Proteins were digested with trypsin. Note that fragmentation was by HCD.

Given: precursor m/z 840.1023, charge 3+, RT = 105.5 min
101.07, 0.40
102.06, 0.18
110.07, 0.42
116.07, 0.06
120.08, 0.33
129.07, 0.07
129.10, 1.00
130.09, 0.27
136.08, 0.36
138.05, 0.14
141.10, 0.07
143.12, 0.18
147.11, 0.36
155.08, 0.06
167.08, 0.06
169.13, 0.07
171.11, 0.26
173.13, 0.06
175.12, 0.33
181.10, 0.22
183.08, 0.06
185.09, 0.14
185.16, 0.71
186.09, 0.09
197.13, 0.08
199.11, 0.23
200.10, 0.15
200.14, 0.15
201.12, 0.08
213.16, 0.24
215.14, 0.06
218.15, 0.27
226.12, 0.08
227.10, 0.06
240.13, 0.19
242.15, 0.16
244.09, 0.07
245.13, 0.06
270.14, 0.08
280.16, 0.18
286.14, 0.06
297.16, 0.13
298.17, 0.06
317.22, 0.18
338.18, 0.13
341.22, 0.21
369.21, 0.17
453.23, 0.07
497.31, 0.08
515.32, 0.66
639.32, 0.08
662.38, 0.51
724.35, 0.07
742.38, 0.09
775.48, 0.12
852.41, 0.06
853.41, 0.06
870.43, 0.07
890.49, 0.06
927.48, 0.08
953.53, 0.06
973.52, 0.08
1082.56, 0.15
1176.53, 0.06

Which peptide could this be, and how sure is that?
VIQAGQKIDEPTSNM[Oxidation]DIFPTVAK
P(correct): 99%

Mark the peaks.
101.07 [imm Q], 102.06 [imm E], 120.08 [imm F], 129.10 [y1-18], 130.09 [y1-17], 147.11 [y1], 185.16 [a2], 200.14 [y2-18], 201.12 [y2-17], 213.16 [b2], 218.15 [y2], 280.16 [internal PTV-18], 286.14 [internal PTS], 298.17 [internal PTV], 317.22 [y3], 341.22 [b3], 369.21 [internal PTVA], 497.31 [y5-18], 515.32 [y5], 662.38 [y6], 775.48 [y7], 890.49 [y8], 953.53 [b9], 1082.56 [b10]

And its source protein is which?
Steryl-sulfatase (STS, P08842), residues 387 to 409.